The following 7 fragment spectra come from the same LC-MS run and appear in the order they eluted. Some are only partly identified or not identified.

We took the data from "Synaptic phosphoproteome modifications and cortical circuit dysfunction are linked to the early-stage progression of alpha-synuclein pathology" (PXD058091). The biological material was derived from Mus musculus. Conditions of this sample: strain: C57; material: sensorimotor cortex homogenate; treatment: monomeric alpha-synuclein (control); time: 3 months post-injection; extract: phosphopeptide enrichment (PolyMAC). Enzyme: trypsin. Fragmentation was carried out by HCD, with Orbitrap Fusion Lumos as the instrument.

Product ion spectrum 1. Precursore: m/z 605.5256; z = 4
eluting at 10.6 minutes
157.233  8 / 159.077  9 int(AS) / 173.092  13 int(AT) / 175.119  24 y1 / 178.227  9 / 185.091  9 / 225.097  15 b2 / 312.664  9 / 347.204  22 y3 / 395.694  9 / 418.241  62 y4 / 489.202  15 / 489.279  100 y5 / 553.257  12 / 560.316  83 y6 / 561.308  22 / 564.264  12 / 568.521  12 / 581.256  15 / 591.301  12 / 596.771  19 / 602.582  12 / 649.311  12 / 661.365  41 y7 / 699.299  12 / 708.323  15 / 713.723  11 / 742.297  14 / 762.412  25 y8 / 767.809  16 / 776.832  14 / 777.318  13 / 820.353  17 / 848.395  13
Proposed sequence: HSDSGSDSKHDATASSSTTAAATAR [0.90]
Monoisotopic mass: 2418.0644 Da
Bond coverage: 8 of 24
Taxon: Mus musculus
Measured neutral mass: 2418.073 Da

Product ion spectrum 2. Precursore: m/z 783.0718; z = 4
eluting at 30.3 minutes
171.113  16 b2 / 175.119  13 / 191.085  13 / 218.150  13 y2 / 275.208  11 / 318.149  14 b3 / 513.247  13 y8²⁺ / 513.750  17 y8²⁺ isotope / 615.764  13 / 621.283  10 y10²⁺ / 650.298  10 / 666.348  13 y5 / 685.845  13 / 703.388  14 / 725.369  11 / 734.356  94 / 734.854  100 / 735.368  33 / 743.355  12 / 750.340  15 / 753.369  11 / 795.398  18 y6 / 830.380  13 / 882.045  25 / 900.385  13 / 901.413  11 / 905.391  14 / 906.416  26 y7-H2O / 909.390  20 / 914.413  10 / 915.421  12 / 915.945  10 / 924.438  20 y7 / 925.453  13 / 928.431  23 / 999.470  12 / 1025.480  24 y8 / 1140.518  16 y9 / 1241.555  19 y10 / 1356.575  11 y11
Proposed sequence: GLM[Oxidation]AGGRPEGQYS[Phospho]EDEDTDTEEYREAK [0.70] / GLM[Oxidation]AGGRPEGQY[Phospho]SEDEDTDTEEYREAK [0.20]
Taxon: Mus musculus
Measured neutral mass: 3128.258 Da

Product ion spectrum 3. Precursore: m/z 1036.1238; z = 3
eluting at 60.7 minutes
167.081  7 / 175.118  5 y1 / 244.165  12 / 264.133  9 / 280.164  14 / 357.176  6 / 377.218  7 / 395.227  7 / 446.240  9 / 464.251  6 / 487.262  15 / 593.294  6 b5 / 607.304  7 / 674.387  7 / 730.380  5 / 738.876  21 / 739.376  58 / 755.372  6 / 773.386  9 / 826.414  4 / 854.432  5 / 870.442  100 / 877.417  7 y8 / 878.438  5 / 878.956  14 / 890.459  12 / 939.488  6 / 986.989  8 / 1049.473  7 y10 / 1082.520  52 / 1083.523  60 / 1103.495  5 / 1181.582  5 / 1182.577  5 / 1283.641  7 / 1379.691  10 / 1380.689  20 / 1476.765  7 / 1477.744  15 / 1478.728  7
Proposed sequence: KYSDVEVPASVTGHSFAS[Phospho]DGDSGTC[Carbamidomethyl]SPLR [0.20] / KY[Phospho]SDVEVPASVTGHSFASDGDSGTC[Carbamidomethyl]SPLR [0.15] / KYSDVEVPASVTGHS[Phospho]FASDGDSGTC[Carbamidomethyl]SPLR [0.10] / KYS[Phospho]DVEVPASVTGHSFASDGDSGTC[Carbamidomethyl]SPLR [0.05]
Measured neutral mass: 3105.350 Da

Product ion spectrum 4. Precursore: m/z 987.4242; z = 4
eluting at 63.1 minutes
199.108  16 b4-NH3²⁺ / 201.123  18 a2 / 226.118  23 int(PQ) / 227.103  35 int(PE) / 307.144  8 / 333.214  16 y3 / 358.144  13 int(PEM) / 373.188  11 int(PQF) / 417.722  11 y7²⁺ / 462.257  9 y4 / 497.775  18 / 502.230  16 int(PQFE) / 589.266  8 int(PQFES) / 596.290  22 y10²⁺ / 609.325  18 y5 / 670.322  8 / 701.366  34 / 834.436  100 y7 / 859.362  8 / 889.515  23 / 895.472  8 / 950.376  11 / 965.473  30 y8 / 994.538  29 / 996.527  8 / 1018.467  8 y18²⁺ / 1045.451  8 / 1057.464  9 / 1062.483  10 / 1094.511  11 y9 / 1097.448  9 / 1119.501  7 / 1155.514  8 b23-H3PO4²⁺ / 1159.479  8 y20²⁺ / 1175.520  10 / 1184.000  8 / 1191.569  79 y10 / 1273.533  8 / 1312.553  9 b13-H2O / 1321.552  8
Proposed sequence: DLKGPSSQEDESGGLEDS[Phospho]PDRGAC[Carbamidomethyl]STPEMPQFESVK [0.40] / DLKGPSSQEDES[Phospho]GGLEDSPDRGAC[Carbamidomethyl]STPEMPQFESVK [0.30] / DLKGPS[Phospho]SQEDESGGLEDSPDRGAC[Carbamidomethyl]STPEMPQFESVK [0.10] / DLKGPSS[Phospho]QEDESGGLEDSPDRGAC[Carbamidomethyl]STPEMPQFESVK [0.10]
Taxon: Mus musculus
Measured neutral mass: 3945.668 Da

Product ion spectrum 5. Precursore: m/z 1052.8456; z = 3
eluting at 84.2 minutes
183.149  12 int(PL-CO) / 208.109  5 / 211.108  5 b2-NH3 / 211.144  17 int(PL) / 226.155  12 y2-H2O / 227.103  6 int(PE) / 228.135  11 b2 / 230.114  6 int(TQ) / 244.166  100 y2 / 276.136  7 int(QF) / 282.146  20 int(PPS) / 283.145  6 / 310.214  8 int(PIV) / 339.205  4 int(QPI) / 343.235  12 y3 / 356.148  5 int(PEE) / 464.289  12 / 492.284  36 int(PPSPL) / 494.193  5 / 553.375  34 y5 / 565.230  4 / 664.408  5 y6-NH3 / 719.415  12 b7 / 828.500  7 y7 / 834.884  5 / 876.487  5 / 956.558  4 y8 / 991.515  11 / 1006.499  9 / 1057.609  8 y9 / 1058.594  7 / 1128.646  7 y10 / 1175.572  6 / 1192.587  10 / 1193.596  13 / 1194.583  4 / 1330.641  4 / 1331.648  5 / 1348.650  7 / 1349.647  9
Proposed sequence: VQPPSPLPSSIDSNSS[Phospho]PEEATQFQPIVPK [0.50] / VQPPSPLPSSIDSNS[Phospho]SPEEATQFQPIVPK [0.15] / VQPPSPLPS[Phospho]SIDSNSSPEEATQFQPIVPK [0.10] / VQPPSPLPSSIDS[Phospho]NSSPEEATQFQPIVPK [0.05]
Measured neutral mass: 3155.515 Da

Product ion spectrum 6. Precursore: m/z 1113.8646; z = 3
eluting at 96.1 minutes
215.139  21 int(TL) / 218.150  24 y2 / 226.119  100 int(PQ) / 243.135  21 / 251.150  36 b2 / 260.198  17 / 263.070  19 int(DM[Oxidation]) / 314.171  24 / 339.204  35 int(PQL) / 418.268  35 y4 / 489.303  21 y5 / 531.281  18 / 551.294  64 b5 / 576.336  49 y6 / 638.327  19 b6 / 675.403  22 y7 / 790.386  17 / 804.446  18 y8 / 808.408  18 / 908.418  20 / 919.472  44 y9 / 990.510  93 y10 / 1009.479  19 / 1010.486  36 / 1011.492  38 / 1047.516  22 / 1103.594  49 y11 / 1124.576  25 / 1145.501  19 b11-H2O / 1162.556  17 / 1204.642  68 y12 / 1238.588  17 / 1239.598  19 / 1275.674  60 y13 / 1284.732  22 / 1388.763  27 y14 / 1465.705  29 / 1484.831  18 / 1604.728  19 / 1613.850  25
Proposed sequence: HLSNVSS[Phospho]TGSIDM[Oxidation]VDSPQLATLADEVSASLAK [0.40] / HLSNVSSTGS[Phospho]IDM[Oxidation]VDSPQLATLADEVSASLAK [0.20] / HLSNVSST[Phospho]GSIDM[Oxidation]VDSPQLATLADEVSASLAK [0.20] / HLSNVSSTGSIDM[Oxidation]VDS[Phospho]PQLATLADEVSASLAK [0.15]
Taxon: Mus musculus
Measured neutral mass: 3338.572 Da

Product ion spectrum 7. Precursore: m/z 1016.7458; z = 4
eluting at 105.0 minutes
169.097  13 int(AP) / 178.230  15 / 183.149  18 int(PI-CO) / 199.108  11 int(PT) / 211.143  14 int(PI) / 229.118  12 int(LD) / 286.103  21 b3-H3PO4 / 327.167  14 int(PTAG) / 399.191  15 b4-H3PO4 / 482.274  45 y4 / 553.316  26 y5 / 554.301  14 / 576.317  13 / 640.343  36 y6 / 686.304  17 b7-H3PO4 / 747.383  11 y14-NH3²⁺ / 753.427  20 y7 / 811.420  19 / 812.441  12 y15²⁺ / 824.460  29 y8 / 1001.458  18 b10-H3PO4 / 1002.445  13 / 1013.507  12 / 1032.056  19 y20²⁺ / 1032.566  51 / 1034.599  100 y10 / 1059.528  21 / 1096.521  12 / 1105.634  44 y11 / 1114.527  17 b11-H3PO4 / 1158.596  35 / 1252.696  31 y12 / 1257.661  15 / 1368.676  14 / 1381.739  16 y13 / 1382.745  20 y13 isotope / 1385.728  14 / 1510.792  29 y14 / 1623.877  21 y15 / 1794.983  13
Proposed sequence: TDS[Phospho]LTGEDSLLDC[Carbamidomethyl]SLLSNPTAGLLEEFAPIALSAPTHK [0.50] / T[Phospho]DSLTGEDSLLDC[Carbamidomethyl]SLLSNPTAGLLEEFAPIALSAPTHK [0.15] / TDSLTGEDS[Phospho]LLDC[Carbamidomethyl]SLLSNPTAGLLEEFAPIALSAPTHK [0.10] / TDSLTGEDSLLDC[Carbamidomethyl]S[Phospho]LLSNPTAGLLEEFAPIALSAPTHK [0.05]
Measured neutral mass: 4062.954 Da